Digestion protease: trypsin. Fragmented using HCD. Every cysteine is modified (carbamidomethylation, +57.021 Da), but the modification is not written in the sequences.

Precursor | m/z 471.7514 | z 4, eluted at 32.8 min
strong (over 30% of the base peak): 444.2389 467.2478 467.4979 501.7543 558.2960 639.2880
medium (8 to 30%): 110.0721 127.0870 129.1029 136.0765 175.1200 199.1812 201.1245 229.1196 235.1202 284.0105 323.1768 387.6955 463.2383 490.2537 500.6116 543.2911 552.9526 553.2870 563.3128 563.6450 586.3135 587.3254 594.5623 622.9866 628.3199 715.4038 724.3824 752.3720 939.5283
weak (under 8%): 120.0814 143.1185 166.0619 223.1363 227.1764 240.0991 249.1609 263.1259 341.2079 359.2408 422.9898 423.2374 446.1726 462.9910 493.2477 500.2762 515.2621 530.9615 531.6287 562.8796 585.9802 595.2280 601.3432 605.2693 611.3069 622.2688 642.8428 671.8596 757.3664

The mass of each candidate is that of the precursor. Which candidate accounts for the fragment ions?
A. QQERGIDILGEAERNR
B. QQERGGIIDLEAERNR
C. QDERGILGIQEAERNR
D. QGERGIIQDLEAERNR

B (QQERGGIIDLEAERNR).

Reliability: almost certain
Assignments: 175.12 -> y1 | 199.18 -> internal II-CO | 201.12 -> internal ID-CO | 223.14 -> y3++ | 227.18 -> internal II | 229.12 -> internal ID | 240.10 -> b2-NH3 | 263.13 -> b4-NH3++ | 323.18 -> y5++ | 387.70 -> y6++ | 444.24 -> y7++ | 467.25 -> precursor-H2O++++ | 467.50 -> precursor-NH3++++ | 490.25 -> b9-H2O++ | 500.28 -> y13+++ | 500.61 -> y13+++ isotope | 501.75 -> y8++ | 543.29 -> y14+++ | 558.30 -> y9++ | 585.98 -> y15+++ | 586.31 -> y15+++ isotope | 628.32 -> y5-NH3 | 639.29 -> b6-NH3 | 671.86 -> y12++ | 752.37 -> b7-NH3 | 757.37 -> y6-NH3